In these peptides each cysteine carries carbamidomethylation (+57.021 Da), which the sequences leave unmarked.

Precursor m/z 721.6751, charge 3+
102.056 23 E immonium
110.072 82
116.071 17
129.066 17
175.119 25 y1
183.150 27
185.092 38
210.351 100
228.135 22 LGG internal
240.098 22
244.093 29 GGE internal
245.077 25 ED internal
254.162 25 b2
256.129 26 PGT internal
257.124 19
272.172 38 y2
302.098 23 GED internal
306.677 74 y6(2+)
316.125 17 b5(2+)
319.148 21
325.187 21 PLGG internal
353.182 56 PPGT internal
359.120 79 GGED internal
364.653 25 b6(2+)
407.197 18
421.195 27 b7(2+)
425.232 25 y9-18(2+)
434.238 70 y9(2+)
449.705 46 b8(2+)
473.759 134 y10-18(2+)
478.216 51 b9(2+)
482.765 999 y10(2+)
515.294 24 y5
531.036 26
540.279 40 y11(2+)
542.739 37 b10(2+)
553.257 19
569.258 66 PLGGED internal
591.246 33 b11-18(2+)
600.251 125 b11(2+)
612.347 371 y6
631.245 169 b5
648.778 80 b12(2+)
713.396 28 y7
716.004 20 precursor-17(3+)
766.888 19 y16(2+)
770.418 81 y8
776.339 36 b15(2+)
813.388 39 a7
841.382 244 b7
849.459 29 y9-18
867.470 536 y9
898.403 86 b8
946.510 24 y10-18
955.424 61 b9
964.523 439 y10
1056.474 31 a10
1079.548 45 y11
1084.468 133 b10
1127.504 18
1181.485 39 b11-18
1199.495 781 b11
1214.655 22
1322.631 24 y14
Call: RPCGCPLGGEDPPGTPAATPR (very high)
Molecular formula: C89H143N29O30S2
Calculated mass: 2161.9997 Da
Precursor mass error: +1.7 ppm
Explained intensity: 93%
Cleavages seen: 15 of 20
Protein match: Immediate early response gene 5 protein (IER5, Q5VY09)
Organism: Homo sapiens
Stretches of unproven order: R1-P2, C3-C5, A17-T19

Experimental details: The sample was prepared from Homo sapiens. Sample details: strain: U2OS; material: cells; method: Q Exactive HF; fraction: F4. Digested with trypsin. For these spectra the fragmentation method was HCD.